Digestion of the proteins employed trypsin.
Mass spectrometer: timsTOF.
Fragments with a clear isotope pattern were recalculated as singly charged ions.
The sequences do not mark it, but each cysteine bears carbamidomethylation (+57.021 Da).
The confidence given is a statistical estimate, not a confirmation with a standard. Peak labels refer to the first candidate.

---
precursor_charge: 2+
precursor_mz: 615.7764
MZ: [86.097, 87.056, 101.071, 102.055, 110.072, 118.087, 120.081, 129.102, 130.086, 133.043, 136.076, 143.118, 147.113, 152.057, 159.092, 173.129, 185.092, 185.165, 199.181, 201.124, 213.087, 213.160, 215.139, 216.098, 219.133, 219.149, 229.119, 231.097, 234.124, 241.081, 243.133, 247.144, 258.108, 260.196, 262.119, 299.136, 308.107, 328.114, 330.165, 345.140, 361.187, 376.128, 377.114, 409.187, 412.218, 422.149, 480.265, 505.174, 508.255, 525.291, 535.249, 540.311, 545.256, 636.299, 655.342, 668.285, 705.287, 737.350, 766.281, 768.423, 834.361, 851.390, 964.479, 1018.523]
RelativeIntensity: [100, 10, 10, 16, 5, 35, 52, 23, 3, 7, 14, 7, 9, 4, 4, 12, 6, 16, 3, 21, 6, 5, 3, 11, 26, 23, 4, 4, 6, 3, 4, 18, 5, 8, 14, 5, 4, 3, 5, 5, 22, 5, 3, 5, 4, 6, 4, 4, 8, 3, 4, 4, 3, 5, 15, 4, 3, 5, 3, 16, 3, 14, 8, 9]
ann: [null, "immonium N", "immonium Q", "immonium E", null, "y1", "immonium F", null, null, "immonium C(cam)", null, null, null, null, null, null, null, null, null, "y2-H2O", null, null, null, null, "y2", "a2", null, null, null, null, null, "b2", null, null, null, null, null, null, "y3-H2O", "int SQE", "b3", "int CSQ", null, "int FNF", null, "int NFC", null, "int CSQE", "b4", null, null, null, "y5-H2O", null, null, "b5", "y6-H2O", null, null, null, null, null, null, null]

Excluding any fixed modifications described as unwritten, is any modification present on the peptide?
No.

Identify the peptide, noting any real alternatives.
VFNFCSQETV [99%]

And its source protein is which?
Pancreatic triacylglycerol lipase (Pnlip, Q6P8U6), residues 445 to 454.